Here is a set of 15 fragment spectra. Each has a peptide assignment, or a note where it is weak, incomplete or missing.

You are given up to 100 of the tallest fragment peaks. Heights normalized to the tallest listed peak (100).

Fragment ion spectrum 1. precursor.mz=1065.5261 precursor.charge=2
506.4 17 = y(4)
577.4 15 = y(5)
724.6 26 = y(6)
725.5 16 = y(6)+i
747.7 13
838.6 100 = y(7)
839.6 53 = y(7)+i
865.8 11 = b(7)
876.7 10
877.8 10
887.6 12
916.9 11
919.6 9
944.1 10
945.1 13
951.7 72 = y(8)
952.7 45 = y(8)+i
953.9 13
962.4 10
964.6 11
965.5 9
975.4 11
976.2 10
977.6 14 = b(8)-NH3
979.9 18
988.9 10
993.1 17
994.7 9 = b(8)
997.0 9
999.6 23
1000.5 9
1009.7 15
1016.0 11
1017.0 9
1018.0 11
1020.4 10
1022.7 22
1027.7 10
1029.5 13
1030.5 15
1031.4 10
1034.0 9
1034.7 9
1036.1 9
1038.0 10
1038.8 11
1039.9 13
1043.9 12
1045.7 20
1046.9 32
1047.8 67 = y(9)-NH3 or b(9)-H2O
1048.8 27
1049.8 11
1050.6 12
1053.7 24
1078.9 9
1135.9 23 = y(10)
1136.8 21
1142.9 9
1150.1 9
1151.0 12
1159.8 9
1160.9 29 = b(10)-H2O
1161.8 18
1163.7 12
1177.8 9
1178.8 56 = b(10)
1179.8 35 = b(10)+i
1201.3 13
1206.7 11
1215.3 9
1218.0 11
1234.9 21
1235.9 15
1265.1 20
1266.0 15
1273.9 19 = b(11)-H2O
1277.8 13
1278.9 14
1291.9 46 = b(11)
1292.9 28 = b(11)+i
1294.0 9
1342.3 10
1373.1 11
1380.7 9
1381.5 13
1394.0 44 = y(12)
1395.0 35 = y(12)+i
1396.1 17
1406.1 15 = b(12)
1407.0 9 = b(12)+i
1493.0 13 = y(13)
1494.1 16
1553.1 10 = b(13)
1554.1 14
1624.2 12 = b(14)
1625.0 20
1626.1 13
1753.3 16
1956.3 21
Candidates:
#1 MTYLQVEEAILNFAEAMR picked at isotope +1 (very high)
PTMs: none | Explained intensity: 46% | Order not shown by the fragments: M1-Q5, A9-I10, E15-R18

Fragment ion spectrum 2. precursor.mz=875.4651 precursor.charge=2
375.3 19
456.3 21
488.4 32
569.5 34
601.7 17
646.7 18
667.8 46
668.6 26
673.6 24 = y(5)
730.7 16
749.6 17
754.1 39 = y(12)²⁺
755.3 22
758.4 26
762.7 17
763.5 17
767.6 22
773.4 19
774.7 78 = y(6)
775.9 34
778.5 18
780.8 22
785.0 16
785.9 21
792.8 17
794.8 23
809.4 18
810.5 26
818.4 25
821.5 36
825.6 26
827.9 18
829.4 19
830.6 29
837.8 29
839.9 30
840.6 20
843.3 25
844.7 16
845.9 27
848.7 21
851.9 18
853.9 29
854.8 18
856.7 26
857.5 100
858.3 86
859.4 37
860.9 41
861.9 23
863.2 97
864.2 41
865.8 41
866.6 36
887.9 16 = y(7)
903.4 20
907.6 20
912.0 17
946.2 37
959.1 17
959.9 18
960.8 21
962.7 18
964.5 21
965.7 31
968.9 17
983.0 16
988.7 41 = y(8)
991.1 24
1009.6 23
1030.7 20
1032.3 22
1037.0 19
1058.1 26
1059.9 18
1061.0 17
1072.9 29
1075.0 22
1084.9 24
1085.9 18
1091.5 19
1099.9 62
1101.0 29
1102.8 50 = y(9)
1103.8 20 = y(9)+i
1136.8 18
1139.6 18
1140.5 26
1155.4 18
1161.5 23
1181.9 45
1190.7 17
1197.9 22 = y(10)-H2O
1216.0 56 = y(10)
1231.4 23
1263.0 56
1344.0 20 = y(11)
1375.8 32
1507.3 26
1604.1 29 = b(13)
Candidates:
#1 NQ[Deamidated]YQLNTLTNWLLK (moderate)
#2 N[Deamidated]QYQLNTLTNWLLK (very low)
#3 NQYQ[Deamidated]LNTLTNWLLK (very low)

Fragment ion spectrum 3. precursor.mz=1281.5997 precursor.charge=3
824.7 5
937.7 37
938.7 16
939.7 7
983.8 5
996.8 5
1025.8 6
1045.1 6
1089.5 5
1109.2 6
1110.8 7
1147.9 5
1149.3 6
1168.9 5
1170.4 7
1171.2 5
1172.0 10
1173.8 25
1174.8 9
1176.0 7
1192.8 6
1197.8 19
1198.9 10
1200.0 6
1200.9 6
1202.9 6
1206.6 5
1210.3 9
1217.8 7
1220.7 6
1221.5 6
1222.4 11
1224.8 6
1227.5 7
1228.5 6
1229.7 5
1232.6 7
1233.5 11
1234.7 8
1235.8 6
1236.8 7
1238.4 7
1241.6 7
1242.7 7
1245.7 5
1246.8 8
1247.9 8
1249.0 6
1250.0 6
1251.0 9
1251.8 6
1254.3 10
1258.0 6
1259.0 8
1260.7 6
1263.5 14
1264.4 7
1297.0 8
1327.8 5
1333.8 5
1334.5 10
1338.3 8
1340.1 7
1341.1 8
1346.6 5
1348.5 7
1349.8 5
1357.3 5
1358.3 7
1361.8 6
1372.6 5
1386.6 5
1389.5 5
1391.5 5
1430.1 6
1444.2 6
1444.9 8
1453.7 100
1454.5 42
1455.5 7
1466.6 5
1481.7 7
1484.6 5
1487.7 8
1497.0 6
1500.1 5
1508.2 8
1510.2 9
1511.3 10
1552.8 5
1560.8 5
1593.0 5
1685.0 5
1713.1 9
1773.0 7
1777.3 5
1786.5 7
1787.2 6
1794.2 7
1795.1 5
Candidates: none found

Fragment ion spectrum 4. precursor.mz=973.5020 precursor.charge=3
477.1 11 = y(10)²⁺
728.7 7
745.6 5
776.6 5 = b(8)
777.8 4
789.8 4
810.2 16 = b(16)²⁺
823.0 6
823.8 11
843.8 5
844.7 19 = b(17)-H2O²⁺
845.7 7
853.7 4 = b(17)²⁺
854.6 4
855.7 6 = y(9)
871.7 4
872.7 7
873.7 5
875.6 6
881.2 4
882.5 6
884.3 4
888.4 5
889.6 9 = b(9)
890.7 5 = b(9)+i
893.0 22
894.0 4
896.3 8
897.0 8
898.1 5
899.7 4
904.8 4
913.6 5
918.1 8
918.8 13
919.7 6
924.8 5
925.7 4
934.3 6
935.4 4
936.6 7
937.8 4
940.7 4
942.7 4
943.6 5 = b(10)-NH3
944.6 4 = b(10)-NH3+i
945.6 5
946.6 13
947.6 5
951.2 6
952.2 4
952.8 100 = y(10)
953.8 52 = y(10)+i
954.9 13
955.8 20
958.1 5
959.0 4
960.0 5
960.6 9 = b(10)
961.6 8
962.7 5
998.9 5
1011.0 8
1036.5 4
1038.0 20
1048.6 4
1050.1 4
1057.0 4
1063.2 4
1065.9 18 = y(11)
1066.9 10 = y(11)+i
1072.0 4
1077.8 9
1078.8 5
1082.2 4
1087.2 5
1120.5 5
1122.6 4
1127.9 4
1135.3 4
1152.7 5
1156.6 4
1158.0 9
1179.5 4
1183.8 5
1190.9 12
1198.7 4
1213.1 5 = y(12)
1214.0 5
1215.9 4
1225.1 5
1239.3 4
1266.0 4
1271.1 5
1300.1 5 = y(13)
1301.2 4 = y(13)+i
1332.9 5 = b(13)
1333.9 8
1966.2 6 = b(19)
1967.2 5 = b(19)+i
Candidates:
#1 NGDAESAMLASWVSQASFLPPGLTVAVAK picked at isotope +1 (moderate)
#2 NGDAESAMLASWVSQ[Deamidated]ASFLPPGLTVAVAK (very low)

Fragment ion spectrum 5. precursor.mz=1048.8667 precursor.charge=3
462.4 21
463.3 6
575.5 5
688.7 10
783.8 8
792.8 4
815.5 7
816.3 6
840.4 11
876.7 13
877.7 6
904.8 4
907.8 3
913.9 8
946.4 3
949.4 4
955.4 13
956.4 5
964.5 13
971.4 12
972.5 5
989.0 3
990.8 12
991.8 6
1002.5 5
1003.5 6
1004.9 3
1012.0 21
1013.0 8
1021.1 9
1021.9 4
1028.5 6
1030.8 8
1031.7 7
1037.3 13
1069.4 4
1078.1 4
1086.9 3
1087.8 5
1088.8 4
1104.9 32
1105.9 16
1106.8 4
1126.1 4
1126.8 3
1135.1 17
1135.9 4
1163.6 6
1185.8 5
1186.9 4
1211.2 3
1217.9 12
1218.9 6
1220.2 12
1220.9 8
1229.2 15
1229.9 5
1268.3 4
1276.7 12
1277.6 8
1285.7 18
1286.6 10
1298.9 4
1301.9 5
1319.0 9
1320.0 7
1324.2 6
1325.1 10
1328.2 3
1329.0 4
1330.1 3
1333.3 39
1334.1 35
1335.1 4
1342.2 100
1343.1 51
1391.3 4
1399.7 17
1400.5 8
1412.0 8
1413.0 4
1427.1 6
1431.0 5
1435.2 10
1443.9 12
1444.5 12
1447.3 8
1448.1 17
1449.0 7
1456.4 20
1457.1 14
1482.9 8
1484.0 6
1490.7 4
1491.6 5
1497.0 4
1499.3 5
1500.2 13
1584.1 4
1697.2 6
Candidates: unidentified

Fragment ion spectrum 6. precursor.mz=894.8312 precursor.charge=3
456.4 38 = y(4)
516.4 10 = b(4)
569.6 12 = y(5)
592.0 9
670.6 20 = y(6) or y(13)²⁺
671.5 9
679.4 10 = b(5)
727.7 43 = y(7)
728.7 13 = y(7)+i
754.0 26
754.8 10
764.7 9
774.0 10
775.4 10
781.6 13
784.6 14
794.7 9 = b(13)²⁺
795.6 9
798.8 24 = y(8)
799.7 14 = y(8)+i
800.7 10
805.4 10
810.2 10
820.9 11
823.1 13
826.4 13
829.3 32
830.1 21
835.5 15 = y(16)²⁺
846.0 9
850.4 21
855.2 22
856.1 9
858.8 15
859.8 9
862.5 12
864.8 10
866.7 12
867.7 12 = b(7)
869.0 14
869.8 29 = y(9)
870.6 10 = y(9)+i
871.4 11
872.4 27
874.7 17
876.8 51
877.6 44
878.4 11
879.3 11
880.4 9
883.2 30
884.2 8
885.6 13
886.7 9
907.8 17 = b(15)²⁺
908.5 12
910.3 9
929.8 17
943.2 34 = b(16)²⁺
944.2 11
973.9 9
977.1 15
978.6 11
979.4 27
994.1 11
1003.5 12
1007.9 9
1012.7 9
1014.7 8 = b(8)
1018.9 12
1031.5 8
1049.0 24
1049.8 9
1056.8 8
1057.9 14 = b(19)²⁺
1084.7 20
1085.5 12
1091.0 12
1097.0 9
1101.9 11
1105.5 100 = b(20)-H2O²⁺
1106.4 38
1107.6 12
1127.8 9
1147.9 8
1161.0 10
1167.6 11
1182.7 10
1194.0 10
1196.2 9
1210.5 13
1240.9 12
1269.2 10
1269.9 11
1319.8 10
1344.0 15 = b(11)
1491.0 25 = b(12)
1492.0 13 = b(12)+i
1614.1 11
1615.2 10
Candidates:
#1 W[Dioxidation]ILAYTSFSELFPLLAAGTLPLVK (moderate)

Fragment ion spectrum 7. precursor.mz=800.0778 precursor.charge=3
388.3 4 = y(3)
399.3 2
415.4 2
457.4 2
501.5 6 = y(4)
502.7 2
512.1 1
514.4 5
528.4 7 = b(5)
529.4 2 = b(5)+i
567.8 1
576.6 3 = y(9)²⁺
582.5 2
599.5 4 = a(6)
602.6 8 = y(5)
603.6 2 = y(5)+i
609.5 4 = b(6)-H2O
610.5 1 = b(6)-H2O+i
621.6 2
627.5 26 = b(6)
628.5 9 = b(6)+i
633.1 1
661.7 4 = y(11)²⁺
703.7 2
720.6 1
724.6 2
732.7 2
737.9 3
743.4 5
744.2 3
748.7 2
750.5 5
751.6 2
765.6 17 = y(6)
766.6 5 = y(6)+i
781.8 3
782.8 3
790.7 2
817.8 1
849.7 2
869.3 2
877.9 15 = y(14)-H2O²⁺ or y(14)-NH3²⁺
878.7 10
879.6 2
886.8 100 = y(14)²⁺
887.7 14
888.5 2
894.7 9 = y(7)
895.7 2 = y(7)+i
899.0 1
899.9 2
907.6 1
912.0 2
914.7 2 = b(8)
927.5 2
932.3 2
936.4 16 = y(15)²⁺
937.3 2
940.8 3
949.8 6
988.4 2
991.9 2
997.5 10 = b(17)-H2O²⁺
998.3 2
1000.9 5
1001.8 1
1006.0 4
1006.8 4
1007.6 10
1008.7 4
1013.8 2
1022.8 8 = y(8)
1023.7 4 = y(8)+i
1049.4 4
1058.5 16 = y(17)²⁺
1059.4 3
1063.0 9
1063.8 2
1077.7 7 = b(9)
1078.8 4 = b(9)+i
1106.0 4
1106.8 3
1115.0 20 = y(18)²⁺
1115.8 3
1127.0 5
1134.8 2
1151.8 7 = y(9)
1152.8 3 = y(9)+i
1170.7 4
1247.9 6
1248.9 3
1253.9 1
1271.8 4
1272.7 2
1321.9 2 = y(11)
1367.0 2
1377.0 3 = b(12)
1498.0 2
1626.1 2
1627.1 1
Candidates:
#1 AVIDEVPW[Trp->Kynurenin]YGLEQEYTLLQK (low)
#2 AVIDEVPW[Trp->Kynurenin]YGIEQEYTLLQK (low)

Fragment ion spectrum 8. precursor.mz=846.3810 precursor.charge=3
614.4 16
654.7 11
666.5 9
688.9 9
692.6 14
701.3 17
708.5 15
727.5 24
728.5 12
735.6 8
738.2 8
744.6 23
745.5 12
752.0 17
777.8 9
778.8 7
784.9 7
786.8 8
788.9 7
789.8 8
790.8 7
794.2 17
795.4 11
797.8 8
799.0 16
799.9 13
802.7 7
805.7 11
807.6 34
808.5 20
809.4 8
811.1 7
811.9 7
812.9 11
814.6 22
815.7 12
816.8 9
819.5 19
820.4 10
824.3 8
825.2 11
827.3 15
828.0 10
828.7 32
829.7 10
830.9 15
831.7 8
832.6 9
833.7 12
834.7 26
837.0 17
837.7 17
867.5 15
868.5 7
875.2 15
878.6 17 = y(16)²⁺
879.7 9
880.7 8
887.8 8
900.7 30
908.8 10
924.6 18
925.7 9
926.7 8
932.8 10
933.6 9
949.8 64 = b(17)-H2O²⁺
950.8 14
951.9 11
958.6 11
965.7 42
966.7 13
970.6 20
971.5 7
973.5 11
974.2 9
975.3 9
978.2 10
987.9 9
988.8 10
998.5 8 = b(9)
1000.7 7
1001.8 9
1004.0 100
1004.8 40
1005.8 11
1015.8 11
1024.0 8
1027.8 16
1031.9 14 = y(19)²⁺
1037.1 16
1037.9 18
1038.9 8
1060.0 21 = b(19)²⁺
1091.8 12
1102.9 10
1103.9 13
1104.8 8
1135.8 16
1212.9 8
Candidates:
#1 QQAFGYSSEDVQ[Deamidated]M[Oxidation]VIESMASQGK (very low)
#2 QQAFGYSSEDVQM[Oxidation]VIESMASQGK picked at isotope +1 (very low)

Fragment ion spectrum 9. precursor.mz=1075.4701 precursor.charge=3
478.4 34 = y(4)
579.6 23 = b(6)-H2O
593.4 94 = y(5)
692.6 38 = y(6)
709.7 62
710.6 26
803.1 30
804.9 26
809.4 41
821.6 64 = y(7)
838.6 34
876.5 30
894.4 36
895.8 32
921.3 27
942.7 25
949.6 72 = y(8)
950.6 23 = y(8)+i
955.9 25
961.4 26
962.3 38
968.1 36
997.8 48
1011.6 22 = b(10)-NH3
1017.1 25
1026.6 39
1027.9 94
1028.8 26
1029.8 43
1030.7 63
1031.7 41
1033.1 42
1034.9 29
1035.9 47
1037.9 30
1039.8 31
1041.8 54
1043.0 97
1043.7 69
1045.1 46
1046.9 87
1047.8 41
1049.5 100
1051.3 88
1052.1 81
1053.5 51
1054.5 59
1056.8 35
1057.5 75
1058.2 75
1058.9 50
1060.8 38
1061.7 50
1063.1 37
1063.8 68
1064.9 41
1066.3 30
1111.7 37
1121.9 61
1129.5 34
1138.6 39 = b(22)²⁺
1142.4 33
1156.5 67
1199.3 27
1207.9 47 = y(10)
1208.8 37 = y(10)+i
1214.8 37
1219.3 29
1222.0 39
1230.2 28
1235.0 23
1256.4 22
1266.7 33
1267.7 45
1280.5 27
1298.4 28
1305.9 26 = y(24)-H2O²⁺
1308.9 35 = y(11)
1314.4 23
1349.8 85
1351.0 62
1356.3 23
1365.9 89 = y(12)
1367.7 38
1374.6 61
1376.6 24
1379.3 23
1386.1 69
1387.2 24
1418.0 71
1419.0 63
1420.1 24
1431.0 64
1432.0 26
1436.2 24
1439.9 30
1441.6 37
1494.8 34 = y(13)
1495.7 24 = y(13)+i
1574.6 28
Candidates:
#1 EPEVAAGQMN[Deamidated]GKDETTAEGTEEQEVDDTSR (moderate)
#2 EPEVAAGQMNGKDETTAEGTEEQEVDDTSR picked at isotope +1 (very low)

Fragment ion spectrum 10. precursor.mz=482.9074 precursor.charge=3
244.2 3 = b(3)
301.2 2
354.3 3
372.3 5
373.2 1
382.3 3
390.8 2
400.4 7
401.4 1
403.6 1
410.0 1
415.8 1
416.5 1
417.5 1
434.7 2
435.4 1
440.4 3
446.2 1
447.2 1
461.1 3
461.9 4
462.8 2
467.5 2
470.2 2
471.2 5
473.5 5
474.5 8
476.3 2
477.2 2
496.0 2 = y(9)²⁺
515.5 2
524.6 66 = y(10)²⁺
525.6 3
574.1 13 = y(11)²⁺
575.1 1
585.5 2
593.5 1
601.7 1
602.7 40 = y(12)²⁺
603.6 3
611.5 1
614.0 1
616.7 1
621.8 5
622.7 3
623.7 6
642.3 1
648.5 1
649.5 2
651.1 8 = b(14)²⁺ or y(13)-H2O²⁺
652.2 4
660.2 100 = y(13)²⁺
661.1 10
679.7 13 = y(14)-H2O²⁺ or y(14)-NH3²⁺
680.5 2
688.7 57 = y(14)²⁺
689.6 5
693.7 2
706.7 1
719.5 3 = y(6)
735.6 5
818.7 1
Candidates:
#1 AGN[Deamidated]GVGTAVADEKEK (high)
PTMs: deamidation on N3 | Explained intensity: 69% | Organism: Selaginella moellendorffii | Order not shown by the fragments: T7-V9, A10-K15

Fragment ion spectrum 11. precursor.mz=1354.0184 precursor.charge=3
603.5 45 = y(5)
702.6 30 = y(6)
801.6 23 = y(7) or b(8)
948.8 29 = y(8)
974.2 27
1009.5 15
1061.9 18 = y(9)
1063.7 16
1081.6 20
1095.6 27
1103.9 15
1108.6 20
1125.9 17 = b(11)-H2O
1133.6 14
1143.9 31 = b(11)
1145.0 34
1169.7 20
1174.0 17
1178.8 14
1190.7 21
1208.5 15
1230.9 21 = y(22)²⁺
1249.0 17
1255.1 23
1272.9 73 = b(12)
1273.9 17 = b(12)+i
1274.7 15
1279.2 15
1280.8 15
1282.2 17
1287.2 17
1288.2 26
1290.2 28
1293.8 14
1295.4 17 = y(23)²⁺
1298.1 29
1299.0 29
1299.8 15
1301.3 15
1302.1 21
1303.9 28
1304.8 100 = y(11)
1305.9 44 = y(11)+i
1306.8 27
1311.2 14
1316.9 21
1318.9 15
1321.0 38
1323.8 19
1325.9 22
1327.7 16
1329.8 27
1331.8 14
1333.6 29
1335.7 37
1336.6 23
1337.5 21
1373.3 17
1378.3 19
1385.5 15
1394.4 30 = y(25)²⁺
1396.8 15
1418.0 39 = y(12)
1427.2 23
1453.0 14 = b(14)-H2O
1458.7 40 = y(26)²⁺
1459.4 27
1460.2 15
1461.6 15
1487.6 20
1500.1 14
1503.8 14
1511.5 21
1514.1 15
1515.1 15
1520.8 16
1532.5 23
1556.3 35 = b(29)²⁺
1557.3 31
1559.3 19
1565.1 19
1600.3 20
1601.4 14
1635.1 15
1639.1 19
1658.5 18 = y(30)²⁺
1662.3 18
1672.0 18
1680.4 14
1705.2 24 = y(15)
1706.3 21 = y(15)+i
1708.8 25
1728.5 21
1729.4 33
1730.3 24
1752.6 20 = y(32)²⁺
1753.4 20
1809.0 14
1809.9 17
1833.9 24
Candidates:
#1 ETIVLSTGENVEPTEIEEAALQ[Deamidated]SSLIDQIM[Oxidation]VVGQDQR picked at isotope +1 (low)
#2 ETIVLSTGENVEPTEIEEAALQSSLIDQ[Deamidated]IM[Oxidation]VVGQDQR picked at isotope +1 (very low)

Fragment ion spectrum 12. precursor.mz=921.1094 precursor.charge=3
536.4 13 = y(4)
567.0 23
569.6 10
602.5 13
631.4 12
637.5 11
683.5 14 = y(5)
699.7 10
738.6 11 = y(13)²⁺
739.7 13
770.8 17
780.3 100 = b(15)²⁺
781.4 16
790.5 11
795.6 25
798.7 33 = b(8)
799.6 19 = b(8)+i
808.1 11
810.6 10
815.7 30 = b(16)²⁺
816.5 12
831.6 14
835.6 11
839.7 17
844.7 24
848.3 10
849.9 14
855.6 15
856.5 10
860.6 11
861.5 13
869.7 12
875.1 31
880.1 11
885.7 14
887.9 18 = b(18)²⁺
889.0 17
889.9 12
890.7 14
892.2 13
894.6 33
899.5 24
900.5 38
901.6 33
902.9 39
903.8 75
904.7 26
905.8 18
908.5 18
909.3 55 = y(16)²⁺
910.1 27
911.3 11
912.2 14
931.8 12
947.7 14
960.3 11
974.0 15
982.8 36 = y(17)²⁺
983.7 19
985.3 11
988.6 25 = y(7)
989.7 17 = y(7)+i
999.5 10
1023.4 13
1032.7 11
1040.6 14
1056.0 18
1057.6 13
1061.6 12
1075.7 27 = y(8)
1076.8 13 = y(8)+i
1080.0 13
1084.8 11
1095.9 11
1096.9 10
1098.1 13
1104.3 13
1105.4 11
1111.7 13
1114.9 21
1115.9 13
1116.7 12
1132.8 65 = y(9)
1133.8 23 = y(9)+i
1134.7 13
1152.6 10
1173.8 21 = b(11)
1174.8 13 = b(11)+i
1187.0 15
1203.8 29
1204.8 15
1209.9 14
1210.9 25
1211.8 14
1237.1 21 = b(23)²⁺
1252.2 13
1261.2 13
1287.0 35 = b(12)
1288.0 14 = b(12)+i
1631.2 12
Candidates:
#1 AGLDTQLVFDIISNAAGSSW[Dioxidation]M[Oxidation]FVDR (high)
PTMs: dioxidation on W20 and oxidation on M21 | Explained intensity: 32% | Order not shown by the fragments: A1-V8, D10-I11, S13-A15, S19-W20, F22-V23, D24-R25

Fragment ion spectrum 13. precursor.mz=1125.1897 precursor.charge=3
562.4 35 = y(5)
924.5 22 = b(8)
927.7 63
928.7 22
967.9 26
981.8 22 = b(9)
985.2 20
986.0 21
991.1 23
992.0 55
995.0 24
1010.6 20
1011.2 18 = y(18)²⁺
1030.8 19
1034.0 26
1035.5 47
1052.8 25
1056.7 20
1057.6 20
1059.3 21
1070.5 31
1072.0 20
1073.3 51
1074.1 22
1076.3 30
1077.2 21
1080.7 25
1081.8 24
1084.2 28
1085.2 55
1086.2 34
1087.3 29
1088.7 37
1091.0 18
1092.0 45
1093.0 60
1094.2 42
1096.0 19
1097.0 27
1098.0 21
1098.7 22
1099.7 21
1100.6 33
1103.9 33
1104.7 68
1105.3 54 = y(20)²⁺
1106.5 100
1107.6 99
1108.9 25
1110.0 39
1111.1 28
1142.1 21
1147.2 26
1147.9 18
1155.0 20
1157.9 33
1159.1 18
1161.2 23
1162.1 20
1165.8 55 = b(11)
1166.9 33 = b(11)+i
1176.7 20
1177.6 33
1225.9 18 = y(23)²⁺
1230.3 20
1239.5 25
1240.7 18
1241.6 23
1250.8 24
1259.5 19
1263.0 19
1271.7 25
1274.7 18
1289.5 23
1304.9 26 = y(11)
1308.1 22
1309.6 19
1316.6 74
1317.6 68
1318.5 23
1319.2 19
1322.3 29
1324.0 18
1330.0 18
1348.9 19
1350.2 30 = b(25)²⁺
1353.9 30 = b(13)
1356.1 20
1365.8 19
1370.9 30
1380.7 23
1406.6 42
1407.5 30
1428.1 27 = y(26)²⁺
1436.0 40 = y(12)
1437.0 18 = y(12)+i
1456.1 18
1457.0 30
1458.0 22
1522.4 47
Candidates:
#1 GM[Oxidation]VDTLYQGAIGMGTQN[Deamidated]AIMSSYEYISTAQR (very low)
#2 GM[Oxidation]VDTLYQGAIGMGTQ[Deamidated]NAIMSSYEYISTAQR (very low)
#3 GM[Oxidation]VDTLYQGAIGMGTQNAIMSSYEYISTAQR picked at isotope +1 (very low)

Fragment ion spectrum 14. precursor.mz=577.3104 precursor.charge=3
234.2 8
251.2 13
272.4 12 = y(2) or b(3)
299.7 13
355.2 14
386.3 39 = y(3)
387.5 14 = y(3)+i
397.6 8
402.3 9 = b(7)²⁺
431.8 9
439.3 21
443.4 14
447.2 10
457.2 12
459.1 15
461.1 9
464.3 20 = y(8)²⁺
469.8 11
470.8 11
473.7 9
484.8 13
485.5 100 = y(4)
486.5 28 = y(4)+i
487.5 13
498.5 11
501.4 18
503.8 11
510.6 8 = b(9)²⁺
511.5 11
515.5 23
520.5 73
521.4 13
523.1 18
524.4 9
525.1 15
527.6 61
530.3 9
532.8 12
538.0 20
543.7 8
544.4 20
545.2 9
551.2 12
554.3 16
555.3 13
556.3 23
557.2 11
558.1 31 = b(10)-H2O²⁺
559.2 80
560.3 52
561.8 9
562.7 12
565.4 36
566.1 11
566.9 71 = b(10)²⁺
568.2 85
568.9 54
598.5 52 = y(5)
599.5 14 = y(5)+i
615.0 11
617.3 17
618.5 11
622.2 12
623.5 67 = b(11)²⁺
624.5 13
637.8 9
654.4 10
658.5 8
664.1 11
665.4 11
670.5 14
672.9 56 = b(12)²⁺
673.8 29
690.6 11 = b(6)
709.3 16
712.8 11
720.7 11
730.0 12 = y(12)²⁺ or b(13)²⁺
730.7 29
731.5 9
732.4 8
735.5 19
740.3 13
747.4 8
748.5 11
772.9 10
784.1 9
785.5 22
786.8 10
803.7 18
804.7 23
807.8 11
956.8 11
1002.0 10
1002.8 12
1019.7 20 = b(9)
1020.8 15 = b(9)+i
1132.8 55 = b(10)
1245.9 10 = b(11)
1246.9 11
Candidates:
#1 GTIEW[Dioxidation]AISELIVNPR (high)
PTMs: dioxidation on W5 | Explained intensity: 31% | Order not shown by the fragments: G1-A6, S8-E9, N13-R15

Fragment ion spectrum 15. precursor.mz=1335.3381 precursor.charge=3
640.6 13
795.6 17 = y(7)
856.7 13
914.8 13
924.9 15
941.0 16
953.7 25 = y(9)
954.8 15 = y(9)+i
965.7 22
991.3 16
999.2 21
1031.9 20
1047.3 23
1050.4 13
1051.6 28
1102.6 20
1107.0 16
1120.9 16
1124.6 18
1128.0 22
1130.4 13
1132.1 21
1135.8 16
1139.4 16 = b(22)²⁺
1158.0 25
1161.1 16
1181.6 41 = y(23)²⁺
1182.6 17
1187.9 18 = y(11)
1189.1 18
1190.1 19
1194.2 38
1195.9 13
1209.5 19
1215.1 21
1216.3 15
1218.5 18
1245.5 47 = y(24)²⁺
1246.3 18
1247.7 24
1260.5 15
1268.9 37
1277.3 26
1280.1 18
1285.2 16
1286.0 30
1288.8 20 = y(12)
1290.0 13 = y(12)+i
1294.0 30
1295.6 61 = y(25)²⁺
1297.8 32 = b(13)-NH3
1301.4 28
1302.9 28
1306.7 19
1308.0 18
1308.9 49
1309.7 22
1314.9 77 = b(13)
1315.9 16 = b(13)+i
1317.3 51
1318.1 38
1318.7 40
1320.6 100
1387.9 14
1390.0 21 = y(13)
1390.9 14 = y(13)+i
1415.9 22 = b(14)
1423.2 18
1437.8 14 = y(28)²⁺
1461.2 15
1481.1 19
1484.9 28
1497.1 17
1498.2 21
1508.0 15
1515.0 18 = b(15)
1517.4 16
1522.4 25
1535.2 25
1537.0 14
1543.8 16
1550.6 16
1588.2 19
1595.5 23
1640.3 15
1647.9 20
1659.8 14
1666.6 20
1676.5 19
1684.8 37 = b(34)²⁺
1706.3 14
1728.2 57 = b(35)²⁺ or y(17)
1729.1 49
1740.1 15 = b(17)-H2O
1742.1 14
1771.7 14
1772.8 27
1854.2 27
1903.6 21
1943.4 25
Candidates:
#1 VGEISQTVDSNALTVQN[Deamidated]SVSFVGPLATTSFSASASFEVR (very low)
#2 VGEISQTVDSNALTVQNSVSFVGPLATTSFSASASFEVR picked at isotope +1 (very low)

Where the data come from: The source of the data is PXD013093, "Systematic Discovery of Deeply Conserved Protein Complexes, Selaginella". Taxonomy: Selaginella moellendorffii. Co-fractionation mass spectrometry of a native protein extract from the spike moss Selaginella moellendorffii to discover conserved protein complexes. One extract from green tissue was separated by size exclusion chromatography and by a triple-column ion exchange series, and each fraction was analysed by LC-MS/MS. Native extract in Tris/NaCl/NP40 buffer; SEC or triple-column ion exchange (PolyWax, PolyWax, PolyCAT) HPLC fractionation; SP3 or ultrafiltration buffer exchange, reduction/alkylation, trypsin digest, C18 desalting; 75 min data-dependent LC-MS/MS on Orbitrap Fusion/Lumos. Cleavage enzyme: trypsin. Run on Orbitrap Fusion Lumos. The fragment scans are low resolution (about ±0.5 m/z).